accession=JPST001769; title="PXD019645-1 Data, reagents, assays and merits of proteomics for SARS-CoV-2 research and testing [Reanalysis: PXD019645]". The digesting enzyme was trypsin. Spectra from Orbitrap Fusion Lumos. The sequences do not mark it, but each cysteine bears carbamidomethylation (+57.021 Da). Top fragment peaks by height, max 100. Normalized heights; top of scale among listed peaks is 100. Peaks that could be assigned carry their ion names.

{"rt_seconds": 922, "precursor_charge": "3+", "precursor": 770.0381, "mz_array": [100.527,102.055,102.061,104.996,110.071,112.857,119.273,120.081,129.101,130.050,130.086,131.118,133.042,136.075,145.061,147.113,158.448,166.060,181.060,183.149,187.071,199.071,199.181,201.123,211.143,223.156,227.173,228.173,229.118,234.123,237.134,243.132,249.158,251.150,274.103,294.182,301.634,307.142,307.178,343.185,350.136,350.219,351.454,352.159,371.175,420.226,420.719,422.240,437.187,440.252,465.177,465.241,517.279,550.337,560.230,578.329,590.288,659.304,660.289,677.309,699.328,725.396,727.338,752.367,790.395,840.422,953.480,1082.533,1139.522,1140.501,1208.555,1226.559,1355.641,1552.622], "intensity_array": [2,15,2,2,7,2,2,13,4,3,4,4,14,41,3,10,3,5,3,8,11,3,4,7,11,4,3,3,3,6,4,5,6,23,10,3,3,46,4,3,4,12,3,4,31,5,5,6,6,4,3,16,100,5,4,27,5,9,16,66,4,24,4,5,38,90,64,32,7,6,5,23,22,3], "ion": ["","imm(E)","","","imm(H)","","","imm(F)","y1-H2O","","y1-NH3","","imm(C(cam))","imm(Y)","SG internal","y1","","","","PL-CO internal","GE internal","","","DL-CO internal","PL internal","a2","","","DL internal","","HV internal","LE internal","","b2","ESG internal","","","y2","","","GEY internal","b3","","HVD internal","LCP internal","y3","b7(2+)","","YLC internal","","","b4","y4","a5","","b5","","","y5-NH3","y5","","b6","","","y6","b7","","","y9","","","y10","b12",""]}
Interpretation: IHVDLFDLESGEYLCPLCK
Estimated probability: 0.99
Elemental formula: C103H158N24O32S2 | Intensity explained: 77% | Bond coverage: 15 of 18